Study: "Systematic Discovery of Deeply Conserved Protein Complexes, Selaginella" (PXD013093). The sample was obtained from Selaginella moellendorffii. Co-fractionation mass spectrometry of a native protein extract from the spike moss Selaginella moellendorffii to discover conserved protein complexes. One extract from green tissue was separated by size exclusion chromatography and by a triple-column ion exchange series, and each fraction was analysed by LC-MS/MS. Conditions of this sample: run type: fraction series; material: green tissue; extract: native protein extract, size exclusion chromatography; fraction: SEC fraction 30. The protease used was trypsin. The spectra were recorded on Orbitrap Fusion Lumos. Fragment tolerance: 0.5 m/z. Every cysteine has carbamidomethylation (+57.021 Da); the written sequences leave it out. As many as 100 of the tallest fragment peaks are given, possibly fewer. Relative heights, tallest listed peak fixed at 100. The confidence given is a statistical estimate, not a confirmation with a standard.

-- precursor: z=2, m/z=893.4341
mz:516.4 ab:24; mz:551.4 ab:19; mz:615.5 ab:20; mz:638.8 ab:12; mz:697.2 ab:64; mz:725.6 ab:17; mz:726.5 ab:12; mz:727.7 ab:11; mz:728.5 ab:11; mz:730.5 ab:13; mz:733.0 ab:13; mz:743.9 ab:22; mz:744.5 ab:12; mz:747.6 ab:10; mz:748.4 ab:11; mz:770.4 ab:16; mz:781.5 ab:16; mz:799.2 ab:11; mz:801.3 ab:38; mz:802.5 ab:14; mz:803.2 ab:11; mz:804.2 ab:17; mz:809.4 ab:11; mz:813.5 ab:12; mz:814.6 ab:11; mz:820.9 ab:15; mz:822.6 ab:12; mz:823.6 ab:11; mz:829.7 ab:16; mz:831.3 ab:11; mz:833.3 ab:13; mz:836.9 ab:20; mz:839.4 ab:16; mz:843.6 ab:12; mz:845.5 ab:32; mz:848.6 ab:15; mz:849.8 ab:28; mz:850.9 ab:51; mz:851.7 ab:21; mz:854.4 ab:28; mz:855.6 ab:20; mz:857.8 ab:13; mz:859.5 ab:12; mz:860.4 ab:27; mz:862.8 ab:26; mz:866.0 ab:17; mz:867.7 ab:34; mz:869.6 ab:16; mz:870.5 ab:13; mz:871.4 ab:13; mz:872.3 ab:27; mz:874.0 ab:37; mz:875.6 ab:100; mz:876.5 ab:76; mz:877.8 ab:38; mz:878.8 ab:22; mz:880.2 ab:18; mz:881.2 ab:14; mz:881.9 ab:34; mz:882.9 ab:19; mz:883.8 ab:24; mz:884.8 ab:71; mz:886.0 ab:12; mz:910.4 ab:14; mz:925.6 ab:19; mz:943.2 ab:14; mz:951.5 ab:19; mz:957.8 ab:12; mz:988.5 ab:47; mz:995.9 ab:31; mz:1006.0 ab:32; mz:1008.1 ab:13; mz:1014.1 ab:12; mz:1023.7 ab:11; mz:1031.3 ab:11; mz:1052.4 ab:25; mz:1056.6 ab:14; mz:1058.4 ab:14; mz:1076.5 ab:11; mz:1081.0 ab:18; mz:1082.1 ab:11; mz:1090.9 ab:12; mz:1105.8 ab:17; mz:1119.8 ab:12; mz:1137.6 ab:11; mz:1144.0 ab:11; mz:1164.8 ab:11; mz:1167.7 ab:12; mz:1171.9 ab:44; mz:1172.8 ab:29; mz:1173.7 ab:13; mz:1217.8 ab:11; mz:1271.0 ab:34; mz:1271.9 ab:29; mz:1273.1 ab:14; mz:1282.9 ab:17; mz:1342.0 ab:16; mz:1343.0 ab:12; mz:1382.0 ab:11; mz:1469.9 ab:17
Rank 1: ALM[Oxidation]IAVDDSESSAYAVK
Match confidence: 0.99
Mods: oxidation on M3
Monoisotopic mass: 1784.8502 Da
Explained intensity: 24%
Bonds covered: 10 of 16
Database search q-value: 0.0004
Precursor neutral mass: 1784.854 Da
Order not shown by the fragments: A1-L2, M3-I4, A13-Y14, A15-K17
Labelled peaks:
b5	516.4
y5	551.4
b6	615.5
y7	725.6
b7	730.5
y15(2+)	801.3
b8	845.5
y8	854.4
y8 isotope	855.6
parent-18(2+)	884.8
y10	1056.6
y11	1171.9
y11 isotope	1172.8
b12-18	1217.8
y12	1271.0
y12 isotope	1271.9
y13	1342.0
y13 isotope	1343.0
b14	1469.9